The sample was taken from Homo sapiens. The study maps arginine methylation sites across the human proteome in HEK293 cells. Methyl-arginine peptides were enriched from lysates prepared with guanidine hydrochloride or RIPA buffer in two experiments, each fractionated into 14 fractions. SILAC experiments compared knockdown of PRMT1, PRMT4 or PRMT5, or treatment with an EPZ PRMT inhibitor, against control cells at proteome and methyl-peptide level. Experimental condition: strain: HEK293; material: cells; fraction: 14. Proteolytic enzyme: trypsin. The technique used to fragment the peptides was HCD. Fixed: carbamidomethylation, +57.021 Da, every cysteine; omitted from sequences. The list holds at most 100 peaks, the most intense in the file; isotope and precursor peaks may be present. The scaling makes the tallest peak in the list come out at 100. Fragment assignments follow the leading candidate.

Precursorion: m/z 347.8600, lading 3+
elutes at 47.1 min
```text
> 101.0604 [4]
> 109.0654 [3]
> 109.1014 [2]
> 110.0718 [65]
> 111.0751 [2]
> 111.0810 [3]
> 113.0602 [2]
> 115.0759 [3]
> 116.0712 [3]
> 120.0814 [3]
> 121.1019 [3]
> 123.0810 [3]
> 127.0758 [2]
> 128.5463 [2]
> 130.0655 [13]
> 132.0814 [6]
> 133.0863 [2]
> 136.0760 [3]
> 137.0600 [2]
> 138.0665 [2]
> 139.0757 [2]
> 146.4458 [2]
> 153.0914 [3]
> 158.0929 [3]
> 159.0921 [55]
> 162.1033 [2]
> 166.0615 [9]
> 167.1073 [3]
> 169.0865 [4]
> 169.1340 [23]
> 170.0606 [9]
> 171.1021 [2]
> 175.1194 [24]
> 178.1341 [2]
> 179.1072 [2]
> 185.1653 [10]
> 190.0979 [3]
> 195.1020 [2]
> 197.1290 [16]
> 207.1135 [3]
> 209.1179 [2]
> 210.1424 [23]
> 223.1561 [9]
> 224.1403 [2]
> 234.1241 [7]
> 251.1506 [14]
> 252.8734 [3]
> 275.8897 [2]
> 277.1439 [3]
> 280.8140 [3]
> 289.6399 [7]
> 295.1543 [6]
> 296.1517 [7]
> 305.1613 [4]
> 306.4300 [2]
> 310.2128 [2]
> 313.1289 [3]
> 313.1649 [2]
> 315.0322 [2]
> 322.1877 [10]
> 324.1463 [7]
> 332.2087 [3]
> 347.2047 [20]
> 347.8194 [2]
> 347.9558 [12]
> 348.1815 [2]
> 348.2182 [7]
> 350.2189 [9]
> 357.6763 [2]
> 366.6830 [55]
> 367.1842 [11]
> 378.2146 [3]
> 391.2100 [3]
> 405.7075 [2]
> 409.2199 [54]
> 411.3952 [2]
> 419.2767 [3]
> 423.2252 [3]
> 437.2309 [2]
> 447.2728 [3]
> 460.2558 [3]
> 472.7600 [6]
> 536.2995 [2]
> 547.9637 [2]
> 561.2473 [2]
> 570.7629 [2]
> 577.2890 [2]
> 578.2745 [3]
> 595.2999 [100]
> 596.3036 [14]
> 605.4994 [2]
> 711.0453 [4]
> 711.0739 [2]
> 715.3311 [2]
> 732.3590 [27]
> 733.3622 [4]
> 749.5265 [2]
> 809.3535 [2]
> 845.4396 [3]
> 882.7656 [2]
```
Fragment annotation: 175.1194 -> y1 +R | 322.1877 -> y2 +F | 409.2199 -> y3 +S | 595.2999 -> y4 +W | 732.3590 -> y5 +H | 366.6830 -> y5++ | 845.4396 -> y6 +L | 423.2252 -> y6++ | 472.7600 -> y7++ +V | 197.1290 -> b2 +PV | 310.2128 -> b3 +L | 447.2728 -> b4 +H | 224.1403 -> b4++ | 158.0929 -> y1-NH3 | 305.1613 -> y2-NH3 | 391.2100 -> y3-H2O | 577.2890 -> y4-H2O | 578.2745 -> y4-NH3 | 289.6399 -> y4-NH3++ | 715.3311 -> y5-NH3 | 357.6763 -> y5-H2O++ | 169.1340 -> a2 | 419.2767 -> a4 | 223.1561 -> int(LH-CO) | 251.1506 -> int(LH) | 296.1517 -> int(HW-CO) | 324.1463 -> int(HW) | 350.2189 -> int(VLH) | 437.2309 -> int(LHW) | 536.2995 -> int(VLHW) | 110.0718 -> Imm-H | 120.0814 -> Imm-F | 159.0921 -> Imm-W | 111.0751 -> Imm-H isotope | 367.1842 -> y5++ isotope | 596.3036 -> y4 isotope | 733.3622 -> y5 isotope
Top candidate: PVLHWSFR, high, 99%
Modifications: none; Theoretical neutral mass: 1040.5556 Da; Precursor error: +2.5 ppm; Share of listed intensity explained: 69%; Species: Homo sapiens